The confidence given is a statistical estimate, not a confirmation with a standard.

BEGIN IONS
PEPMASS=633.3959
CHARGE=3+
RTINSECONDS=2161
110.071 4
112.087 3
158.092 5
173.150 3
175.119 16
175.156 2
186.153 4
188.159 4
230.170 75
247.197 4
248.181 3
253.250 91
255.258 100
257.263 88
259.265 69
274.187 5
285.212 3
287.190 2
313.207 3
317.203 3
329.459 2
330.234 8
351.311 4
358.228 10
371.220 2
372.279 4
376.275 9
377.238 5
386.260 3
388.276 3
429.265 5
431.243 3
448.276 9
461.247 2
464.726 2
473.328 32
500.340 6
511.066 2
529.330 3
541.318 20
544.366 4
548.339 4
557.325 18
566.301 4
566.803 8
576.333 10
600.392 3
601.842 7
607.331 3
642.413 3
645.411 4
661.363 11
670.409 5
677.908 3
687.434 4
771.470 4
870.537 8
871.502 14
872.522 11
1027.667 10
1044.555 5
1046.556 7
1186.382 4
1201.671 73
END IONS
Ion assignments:
230.170 → tag ion
473.328 → y(2)
557.325 → b(3)
871.502 → y(6)
1027.667 → b(5)
358.228 → b(1)
376.275 → y(1)
330.234 → a(1)
429.265 → b(2)
670.409 → b(4)
645.411 → y(4)
544.366 → y(3)
642.413 → a(4)
529.330 → a(3)
677.908 → b(8)++
Proposed sequence: (+229.16)-QAQLK(+229.16)PETAPK(+229.16) [90%]
Modifications: a TMT 6/10/11-plex tag on the N-terminus, a TMT 6/10/11-plex tag on K5 and a TMT 6/10/11-plex tag on K11
Mass error: +2.8 ppm
Intensity explained: 24%
Backbone bonds with an ion: 9 of 10
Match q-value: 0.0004
Protein match: Cyanate hydratase (CYN, A0A9D4W7E6)
Taxon: Pisum sativum
Precursor neutral mass: 1897.166 Da
Stretches of unproven order: P6-E7

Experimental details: Organism of origin: Lathyrus oleraceus subsp. oleraceus. Experimental condition: material: seed protein isolate. Digestion was done with trypsin. The instrument was Q Exactive.